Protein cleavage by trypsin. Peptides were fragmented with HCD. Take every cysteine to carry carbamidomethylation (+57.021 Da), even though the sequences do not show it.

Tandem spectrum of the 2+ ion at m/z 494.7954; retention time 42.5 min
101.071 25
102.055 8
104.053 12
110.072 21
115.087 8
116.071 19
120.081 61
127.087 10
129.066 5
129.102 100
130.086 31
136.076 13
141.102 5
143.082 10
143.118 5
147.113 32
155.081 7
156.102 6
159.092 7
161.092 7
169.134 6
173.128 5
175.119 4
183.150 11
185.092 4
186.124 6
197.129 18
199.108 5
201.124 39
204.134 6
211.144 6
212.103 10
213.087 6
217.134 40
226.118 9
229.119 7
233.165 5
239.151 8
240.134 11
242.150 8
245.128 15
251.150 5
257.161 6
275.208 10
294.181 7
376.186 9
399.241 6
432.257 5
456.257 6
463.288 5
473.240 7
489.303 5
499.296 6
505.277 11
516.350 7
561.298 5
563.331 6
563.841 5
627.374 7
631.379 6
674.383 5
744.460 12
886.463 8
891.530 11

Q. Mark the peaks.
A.
147.113 y1 +K
275.208 y2 +K
516.350 y4 +IQ
631.379 y5 +D
744.460 y6 +L
891.530 y7 +F
245.128 b2 +PF
473.240 b4 +LD
129.102 y1-H2O
130.086 y1-NH3
217.134 a2
376.186 int(FLD)
101.071 immonium Q
120.081 immonium F

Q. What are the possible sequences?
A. PFLDIQKK (99%)

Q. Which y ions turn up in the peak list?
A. y1, y2, y4, y5, y6 and y7.

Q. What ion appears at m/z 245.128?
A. Peak m/z 245.128 -> b2: the first 2 residues (PF), charge 1+.

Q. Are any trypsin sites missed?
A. 1 found, after K7.

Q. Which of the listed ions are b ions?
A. b2 and b4.